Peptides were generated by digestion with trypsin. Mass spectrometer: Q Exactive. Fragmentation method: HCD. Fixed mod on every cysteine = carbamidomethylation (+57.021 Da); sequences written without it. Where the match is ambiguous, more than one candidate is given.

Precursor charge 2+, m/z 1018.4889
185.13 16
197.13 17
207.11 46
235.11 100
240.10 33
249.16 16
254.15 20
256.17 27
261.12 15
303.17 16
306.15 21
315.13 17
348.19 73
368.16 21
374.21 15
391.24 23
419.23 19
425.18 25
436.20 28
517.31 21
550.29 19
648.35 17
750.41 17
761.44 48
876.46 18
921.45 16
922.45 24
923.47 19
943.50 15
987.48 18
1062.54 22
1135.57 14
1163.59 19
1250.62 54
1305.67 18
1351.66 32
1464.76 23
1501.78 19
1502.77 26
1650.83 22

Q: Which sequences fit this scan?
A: EQQGELTSTWDLMLQTR
Match confidence: near certain

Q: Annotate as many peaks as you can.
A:
| m/z | ion |
|---|---|
| 240.10 | b(2)-H2O+ |
| 315.13 | internal QGE |
| 368.16 | b(3)-H2O+ |
| 425.18 | b(4)-H2O+ |
| 517.31 | y(4)+ |
| 648.35 | y(5)+ |
| 761.44 | y(6)+ |
| 876.46 | y(7)+ |
| 1062.54 | y(8)+ |
| 1163.59 | y(9)+ |
| 1250.62 | y(10)+ |
| 1351.66 | y(11)+ |
| 1464.76 | y(12)+ |
| 1650.83 | y(14)+ |

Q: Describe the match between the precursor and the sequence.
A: A theoretical m/z of 1018.4913 puts the error at -2.4 ppm.

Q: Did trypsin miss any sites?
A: Missed cleavages: none.

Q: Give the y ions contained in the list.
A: y4, y5, y6, y7, y8, y9, y10, y11, y12 and y14.

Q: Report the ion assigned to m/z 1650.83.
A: That peak, m/z 1650.83, is y(14)+: the last 14 residues (GELTSTWDLMLQTR), charge 1+.